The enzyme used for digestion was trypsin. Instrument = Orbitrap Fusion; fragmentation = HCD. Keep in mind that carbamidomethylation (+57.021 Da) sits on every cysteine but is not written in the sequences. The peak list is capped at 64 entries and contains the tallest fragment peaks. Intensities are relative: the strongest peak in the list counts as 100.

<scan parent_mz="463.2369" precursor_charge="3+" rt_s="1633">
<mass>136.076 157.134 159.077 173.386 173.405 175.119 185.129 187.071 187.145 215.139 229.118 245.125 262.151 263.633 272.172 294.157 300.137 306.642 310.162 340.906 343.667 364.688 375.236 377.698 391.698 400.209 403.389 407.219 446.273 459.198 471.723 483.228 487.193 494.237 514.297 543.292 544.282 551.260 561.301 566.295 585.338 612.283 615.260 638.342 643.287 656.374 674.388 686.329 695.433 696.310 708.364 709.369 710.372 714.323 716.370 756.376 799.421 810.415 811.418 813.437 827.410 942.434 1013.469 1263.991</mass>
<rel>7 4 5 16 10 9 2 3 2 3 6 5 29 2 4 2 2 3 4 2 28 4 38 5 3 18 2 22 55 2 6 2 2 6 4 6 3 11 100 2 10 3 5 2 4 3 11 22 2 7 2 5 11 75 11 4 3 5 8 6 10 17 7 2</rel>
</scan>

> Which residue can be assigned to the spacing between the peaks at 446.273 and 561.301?
They sit 115.028 apart, and that matches aspartate (D) (residue mass 115.027).

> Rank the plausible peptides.
AGVHEGYLDALSR
Confidence: 99%

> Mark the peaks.
175.119	y1
262.151	y2
375.236	y3
446.273	y4
561.301	y5
674.388	y6
494.237	b5
551.260	b6
714.323	b7
827.410	b8
942.434	b9
471.723	b9^2
1013.469	b10
245.125	y2-NH3
543.292	y5-H2O
656.374	y6-H2O
696.310	b7-H2O
686.329	a7
157.134	AL-CO internal
159.077	EG-CO internal
185.129	AL internal
187.071	EG internal
229.118	LD internal
294.157	GVH internal
487.193	HEGY internal
136.076	immonium Y

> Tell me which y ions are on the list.
y1, y2, y3, y4, y5 and y6.